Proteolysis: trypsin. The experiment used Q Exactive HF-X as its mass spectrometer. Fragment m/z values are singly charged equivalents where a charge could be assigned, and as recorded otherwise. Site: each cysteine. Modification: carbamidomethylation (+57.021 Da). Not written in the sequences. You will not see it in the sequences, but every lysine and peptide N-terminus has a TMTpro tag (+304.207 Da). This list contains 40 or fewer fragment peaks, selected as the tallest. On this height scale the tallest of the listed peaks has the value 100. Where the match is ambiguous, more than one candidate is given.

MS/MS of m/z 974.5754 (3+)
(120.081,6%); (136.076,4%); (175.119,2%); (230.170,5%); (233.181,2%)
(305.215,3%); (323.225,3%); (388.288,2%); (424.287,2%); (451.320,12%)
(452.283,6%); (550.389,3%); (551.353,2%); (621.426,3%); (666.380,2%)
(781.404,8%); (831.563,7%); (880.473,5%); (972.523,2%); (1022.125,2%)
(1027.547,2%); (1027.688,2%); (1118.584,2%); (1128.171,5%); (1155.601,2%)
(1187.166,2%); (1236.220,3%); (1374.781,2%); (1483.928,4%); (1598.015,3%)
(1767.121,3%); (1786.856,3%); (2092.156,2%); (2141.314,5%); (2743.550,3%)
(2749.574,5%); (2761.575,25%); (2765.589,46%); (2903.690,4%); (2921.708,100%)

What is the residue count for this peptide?
Its length is 21 residues.

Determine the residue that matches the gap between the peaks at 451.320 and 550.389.
Difference 99.069, in line with valine (V) (residue mass 99.068).

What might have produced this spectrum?
FVDDVFQAVLSVNRPVPIAVK
How sure: near certain, 99%

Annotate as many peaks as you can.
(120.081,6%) imm(F); (136.076,4%) ?; (175.119,2%) ?; (230.170,5%) ?; (233.181,2%) ?
(305.215,3%) tag ion; (323.225,3%) ?; (388.288,2%) ?; (424.287,2%) a1; (451.320,12%) y1
(452.283,6%) b1; (550.389,3%) y2; (551.353,2%) b2; (621.426,3%) y3; (666.380,2%) b3
(781.404,8%) b4; (831.563,7%) y5; (880.473,5%) b5; (972.523,2%) ?; (1022.125,2%) ?
(1027.547,2%) b6; (1027.688,2%) y7; (1118.584,2%) ?; (1128.171,5%) ?; (1155.601,2%) b7
(1187.166,2%) ?; (1236.220,3%) ?; (1374.781,2%) ?; (1483.928,4%) y11; (1598.015,3%) ?
(1767.121,3%) y14; (1786.856,3%) ?; (2092.156,2%) ?; (2141.314,5%) y17; (2743.550,3%) ?
(2749.574,5%) ?; (2761.575,25%) ?; (2765.589,46%) ?; (2903.690,4%) ?; (2921.708,100%) parent